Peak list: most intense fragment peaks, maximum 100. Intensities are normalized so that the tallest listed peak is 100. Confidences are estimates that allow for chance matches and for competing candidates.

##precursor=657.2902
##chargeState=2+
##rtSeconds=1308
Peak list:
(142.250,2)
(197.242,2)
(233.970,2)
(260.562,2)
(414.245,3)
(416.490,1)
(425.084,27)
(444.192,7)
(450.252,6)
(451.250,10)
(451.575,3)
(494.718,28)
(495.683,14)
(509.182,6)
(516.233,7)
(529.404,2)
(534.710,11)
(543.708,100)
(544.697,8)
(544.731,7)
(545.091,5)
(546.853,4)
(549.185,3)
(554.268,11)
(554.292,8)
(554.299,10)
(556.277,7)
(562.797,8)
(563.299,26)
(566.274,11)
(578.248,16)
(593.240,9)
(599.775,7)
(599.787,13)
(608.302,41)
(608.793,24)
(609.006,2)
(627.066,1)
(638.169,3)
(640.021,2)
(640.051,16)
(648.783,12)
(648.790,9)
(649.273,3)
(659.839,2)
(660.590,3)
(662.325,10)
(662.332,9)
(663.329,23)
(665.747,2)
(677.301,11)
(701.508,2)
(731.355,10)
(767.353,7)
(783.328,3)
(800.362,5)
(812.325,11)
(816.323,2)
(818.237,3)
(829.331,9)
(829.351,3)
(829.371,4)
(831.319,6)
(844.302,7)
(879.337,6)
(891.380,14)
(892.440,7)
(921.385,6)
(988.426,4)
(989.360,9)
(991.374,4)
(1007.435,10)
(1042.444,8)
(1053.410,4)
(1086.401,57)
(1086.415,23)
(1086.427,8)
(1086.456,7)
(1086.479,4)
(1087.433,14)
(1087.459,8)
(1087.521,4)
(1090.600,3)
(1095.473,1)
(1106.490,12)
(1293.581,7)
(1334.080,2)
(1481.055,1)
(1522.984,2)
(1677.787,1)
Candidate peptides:
#1 KVPC[Carbamidomethyl]S[Phospho]PDFQR: almost certain, 99%
Modified residues: carbamidomethylation on C4 and phosphorylation on S5 | Matched intensity: 39% | Backbone bonds with an ion: 6 of 9 | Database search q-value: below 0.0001 | Order taken from the database: P6-D7, F8-R10
Labelled peaks: y3 +FQR = 450.252 | y5 +PD = 662.325 | y6 +S[Phospho] = 829.331 | y7 +C[Carbamidomethyl] = 989.360 | y8 +P = 1086.401 | y8++ = 543.708 | y9++ +V = 593.240 | y6-H3PO4 = 731.355 | y7-H3PO4 = 891.380 | y8-H3PO4 = 988.426 | y8-H3PO4++ = 494.718 | y8-H2O++ = 534.710 | b5-H3PO4 = 554.268 | prec-H3PO4++ = 608.302 | prec-NH3++ = 648.783

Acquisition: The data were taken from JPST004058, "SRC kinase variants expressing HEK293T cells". The sample material stems from Homo sapiens. Sample details: strain: HEK293T; material: cell lysate; extract: TiO2 phosphopeptide enrichment. Cleavage enzyme: trypsin.